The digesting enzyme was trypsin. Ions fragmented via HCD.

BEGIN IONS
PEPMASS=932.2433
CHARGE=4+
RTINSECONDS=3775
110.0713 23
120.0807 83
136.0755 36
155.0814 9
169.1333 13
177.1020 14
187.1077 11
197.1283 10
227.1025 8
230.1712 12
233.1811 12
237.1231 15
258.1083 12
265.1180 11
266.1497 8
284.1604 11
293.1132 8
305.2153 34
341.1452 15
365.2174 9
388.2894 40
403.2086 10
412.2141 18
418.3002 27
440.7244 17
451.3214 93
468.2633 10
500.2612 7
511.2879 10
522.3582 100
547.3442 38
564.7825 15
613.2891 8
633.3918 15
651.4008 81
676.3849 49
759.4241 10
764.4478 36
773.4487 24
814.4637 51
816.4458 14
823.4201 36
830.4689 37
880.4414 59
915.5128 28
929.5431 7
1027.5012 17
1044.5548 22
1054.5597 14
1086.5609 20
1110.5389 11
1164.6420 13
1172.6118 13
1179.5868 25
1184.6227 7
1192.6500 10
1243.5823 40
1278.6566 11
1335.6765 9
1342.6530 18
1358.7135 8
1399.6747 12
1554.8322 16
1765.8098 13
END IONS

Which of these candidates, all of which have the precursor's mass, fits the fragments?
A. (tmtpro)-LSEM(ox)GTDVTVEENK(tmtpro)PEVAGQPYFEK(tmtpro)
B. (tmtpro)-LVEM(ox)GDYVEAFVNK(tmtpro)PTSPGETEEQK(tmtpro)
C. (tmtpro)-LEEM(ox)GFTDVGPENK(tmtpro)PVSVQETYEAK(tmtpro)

C ((tmtpro)-LEEM(ox)GFTDVGPENK(tmtpro)PVSVQETYEAK(tmtpro)).

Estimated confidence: 99%
Marked peaks:
m/z 522.36: y(2)
m/z 451.32: y(1)
m/z 120.08: immonium F
m/z 651.40: y(3)
m/z 880.44: b(5)
m/z 814.46: y(4)
m/z 676.38: b(3)
m/z 1243.58: b(8)
m/z 547.34: b(2)
m/z 136.08: immonium Y
m/z 823.42: b(4)
m/z 305.22: cleaved tag
m/z 915.51: y(5)
m/z 418.30: b(1)
m/z 1179.59: b(8)-CH4SO
m/z 773.45: PENK(tmtpro) internal
m/z 1044.55: y(6)
m/z 1086.56: b(14)++
m/z 1342.65: b(9)
m/z 1027.50: b(6)
m/z 1554.83: y(11)
m/z 341.15: PEN internal
m/z 237.12: TY-CO internal
m/z 633.39: y(3)-H2O
m/z 816.45: b(5)-CH4SO
m/z 169.13: PV-CO internal
m/z 1172.61: y(7)
m/z 1399.67: b(10)
m/z 258.11: QE internal
m/z 284.16: PVS internal
m/z 1278.66: b(9)-CH4SO
m/z 265.12: TY internal
m/z 187.11: VS internal
m/z 1110.54: b(7)-H2O
m/z 1192.65: y(16)++
m/z 759.42: b(4)-CH4SO
m/z 197.13: PV internal
m/z 511.29: PVSVQ internal
m/z 155.08: GP internal
m/z 1335.68: b(10)-CH4SO
m/z 266.15: PVS-H2O internal
m/z 1358.71: y(9)
m/z 293.11: YE internal
m/z 227.10: PE internal
m/z 1184.62: b(16)++